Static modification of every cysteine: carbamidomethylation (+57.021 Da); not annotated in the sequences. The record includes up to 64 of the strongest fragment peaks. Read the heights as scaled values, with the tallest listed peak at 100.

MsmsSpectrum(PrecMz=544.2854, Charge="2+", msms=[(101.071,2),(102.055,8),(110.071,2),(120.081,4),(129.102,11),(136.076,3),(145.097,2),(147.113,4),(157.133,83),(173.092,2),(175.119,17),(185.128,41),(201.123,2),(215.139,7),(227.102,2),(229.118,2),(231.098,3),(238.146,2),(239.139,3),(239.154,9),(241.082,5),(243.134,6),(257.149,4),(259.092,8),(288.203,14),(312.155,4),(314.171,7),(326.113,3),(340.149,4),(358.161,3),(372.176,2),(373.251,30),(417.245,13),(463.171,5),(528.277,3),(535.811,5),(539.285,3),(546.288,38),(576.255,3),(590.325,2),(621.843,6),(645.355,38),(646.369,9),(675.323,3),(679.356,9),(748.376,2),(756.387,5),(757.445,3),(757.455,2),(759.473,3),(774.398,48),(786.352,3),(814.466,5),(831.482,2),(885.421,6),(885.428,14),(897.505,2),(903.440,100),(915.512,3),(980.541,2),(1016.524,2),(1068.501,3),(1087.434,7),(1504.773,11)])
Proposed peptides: {"ALEEVEELR": "99%"}
Elemental formula: C46H78N12O18
Intensity explained: 72%
Bonds covered: 8 of 8
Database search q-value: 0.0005
Observed mass: 1086.556 Da
Order not shown by the fragments: none
Peaks accounted for:
  102.055 imm. E
  157.133 a2
  175.119 y1
  185.128 b2
  201.123 internal EV-CO
  215.139 internal LE-CO
  229.118 internal EV
  231.098 internal EE-CO
  241.082 internal EE-H2O
  243.134 internal LE
  259.092 internal EE
  288.203 y2
  314.171 b3
  340.149 internal EEV-H2O
  358.161 internal EEV
  372.176 internal LEE
  417.245 y3
  528.277 y4-H2O
  546.288 y4
  645.355 y5
  756.387 y6-H2O
  774.398 y6
  885.428 y7-H2O
  903.440 y7
  1016.524 y8

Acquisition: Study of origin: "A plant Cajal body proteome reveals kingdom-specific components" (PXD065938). The sample under study is from Nicotiana benthamiana. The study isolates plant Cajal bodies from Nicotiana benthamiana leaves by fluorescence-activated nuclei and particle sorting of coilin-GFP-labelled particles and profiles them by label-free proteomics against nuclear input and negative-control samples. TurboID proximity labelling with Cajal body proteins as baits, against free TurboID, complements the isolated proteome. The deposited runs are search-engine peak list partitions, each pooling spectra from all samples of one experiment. Conditions of this sample: material: leaf nuclear fractions and isolated Cajal bodies; extract: fluorescence-activated sorted nuclei and particles, crosslink reversed; method: label-free, Orbitrap Exploris 480, top20 HCD; pooled peak list. Peptides were generated by digestion with trypsin. The peak lists were processed by MaxQuant, which moves fragments of known charge to their 1+ m/z.